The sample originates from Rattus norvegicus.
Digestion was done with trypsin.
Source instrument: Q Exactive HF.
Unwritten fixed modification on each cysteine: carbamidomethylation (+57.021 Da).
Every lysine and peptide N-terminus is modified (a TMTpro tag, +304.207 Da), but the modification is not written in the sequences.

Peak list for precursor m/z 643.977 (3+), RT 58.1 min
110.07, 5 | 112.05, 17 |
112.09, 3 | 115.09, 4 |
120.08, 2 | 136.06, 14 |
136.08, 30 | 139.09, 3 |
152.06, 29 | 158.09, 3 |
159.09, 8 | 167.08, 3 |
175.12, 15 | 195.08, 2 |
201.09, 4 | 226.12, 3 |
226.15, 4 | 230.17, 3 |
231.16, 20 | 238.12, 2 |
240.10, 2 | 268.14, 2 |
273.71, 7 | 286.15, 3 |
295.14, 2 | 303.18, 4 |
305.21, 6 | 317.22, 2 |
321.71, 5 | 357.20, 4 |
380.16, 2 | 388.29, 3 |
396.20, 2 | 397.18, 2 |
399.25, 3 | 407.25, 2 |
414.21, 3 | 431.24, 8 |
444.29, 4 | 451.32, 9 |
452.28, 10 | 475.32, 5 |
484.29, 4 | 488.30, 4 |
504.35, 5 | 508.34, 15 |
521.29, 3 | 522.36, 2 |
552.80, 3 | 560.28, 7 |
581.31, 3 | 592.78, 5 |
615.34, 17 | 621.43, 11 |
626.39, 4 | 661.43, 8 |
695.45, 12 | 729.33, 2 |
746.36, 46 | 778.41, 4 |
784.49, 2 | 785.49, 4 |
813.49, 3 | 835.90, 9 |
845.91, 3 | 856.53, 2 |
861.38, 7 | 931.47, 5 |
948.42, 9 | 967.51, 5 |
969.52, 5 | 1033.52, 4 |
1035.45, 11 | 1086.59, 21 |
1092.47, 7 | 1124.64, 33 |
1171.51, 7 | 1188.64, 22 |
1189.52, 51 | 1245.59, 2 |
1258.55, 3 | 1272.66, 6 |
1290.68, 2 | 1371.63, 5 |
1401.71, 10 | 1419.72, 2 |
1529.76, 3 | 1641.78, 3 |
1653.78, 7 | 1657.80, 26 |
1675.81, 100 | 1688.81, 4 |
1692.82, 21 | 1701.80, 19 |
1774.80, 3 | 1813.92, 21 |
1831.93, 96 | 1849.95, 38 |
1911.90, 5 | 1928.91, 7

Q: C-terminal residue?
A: The residue is arginine (R).

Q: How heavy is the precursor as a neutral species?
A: 1928.909 Da, from (m/z − 1.00728) × 3.

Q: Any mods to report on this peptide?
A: Yes, the peptide bears phosphorylation on S3.

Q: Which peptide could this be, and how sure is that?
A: RLS(ph)PGSSDWEQQR - confident

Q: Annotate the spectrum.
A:
- y1 +R, 175.12
- y2 +Q, 303.18
- y3 +Q, 431.24
- y4 +E, 560.28
- y5 +W, 746.36
- y6 +D, 861.38
- y7 +S, 948.42
- y8 +S, 1035.45
- y9 +G, 1092.47
- y10 +P, 1189.52
- b1(2+) +R, 231.16
- b8(2+), 592.78
- y1-NH3, 158.09
- y2-NH3, 286.15
- y3-NH3, 414.21
- y5-NH3, 729.33
- y10-H2O, 1171.51
- y11-H3PO4, 1258.55
- y12-H3PO4, 1371.63
- b5-H3PO4(2+), 399.25
- b8-H3PO4, 1086.59
- b9-H3PO4, 1272.66
- b10-H3PO4, 1401.71
- b11-H3PO4, 1529.76
- R-NH3 immonium, 112.09
- W immonium, 159.09
- intact tag, 305.21

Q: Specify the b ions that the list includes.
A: b1 and b8.

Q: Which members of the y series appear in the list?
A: y1, y2, y3, y4, y5, y6, y7, y8, y9 and y10.

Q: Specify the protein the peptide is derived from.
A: Tubulin tyrosine ligase like 7 (Ttll7, M0RBT9), residues 408 to 420.

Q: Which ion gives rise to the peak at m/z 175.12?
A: m/z 175.12 = y1; the last residue (R), charge 1+.